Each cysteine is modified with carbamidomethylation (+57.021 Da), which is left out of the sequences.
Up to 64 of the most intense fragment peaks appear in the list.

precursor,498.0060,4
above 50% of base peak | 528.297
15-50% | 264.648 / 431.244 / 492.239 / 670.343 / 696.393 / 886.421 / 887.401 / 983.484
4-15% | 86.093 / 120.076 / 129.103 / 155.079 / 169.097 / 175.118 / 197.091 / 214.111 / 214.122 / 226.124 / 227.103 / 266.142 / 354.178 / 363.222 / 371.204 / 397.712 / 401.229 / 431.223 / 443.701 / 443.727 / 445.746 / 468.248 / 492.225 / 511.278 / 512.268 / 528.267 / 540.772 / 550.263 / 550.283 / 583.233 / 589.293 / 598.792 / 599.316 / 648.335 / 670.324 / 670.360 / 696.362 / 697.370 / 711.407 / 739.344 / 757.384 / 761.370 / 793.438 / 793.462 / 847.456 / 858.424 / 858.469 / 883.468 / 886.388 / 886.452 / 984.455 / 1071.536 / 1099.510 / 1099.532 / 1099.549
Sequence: VNPFRPGDSEPPPAPGAQR (fairly high, 90%)
Monoisotopic mass: 1987.9864 Da; Mass error: +4.3 ppm; Intensity explained: 38%; Cleavages seen: 8 of 18; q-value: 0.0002; Protein match: Zyxin (ZYX, Q15942); Neutral mass: 1987.995 Da; Order not fixed by the main ion series: V1-N2, P3-P6, G7-E10, G16-Q18
Marked peaks: y1 at 175.118, b2-NH3 at 197.091, b2 at 214.122, y5^2 at 264.648, internal-PGAQ at 354.178, internal-PFR at 401.229, y4 at 431.244, y9^2 at 445.746, y5 at 528.297, b10^2 at 550.263, b11^2 at 598.792, y6 at 599.316, b6 at 711.407, y15-H2O^2 at 757.384, y8 at 793.438, b10 at 1099.510

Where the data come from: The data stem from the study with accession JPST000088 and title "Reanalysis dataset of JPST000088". Species of origin: Homo sapiens. Proteolysis was carried out with trypsin. Instrument | TripleTOF 5600.